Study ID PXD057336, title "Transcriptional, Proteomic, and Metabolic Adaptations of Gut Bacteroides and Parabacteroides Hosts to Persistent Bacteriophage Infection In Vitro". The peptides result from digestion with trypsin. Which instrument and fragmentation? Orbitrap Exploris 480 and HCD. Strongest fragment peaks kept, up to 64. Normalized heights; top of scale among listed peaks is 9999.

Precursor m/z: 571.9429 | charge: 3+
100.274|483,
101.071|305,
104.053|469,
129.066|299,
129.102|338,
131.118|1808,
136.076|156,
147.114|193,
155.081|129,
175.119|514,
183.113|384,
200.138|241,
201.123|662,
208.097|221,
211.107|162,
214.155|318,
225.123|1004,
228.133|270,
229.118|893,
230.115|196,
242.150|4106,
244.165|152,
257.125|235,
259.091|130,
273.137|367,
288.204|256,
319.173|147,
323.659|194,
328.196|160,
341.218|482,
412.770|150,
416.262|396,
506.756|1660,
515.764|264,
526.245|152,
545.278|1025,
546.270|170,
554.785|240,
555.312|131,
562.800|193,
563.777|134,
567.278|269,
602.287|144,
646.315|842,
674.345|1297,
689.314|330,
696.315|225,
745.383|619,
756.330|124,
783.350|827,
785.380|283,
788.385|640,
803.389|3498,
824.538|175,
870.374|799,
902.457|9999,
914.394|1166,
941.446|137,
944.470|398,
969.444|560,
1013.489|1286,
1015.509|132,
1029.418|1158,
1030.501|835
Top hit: IFHGDADNVVTPEGSR
Chance of being right: 0.90
Modified residues: none | Formula: C73H112N22O26 | Share of listed intensity explained: 10% | Backbone bonds with an ion: 7 of 15 | Measured neutral mass: 1712.807 Da | Order taken from the database: I1-D7, P12-E13, G14-S15
Ions assigned:
100.274|483 = ?,
101.071|305 = ?,
104.053|469 = ?,
129.066|299 = ?,
129.102|338 = ?,
131.118|1808 = ?,
136.076|156 = ?,
147.114|193 = ?,
155.081|129 = ?,
175.119|514 = y1,
183.113|384 = ?,
200.138|241 = ?,
201.123|662 = ?,
208.097|221 = ?,
211.107|162 = ?,
214.155|318 = ?,
225.123|1004 = ?,
228.133|270 = ?,
229.118|893 = ?,
230.115|196 = ?,
242.150|4106 = ?,
244.165|152 = ?,
257.125|235 = ?,
259.091|130 = ?,
273.137|367 = y5^2,
288.204|256 = ?,
319.173|147 = y3,
323.659|194 = y6^2,
328.196|160 = ?,
341.218|482 = ?,
412.770|150 = ?,
416.262|396 = ?,
506.756|1660 = ?,
515.764|264 = ?,
526.245|152 = b10-NH3^2,
545.278|1025 = ?,
546.270|170 = ?,
554.785|240 = ?,
555.312|131 = ?,
562.800|193 = ?,
563.777|134 = y11-H2O^2,
567.278|269 = ?,
602.287|144 = ?,
646.315|842 = y6,
674.345|1297 = ?,
689.314|330 = ?,
696.315|225 = ?,
745.383|619 = y7,
756.330|124 = b7,
783.350|827 = ?,
785.380|283 = ?,
788.385|640 = ?,
803.389|3498 = ?,
824.538|175 = ?,
870.374|799 = b8,
902.457|9999 = ?,
914.394|1166 = ?,
941.446|137 = a9,
944.470|398 = ?,
969.444|560 = b9,
1013.489|1286 = ?,
1015.509|132 = ?,
1029.418|1158 = ?,
1030.501|835 = ?
Likely also present: IDMSEYQEK (2+), giving y1 147.114, b2 229.118, y4 567.278, y5 696.315, y6 783.350, y7 914.394, y8 1029.418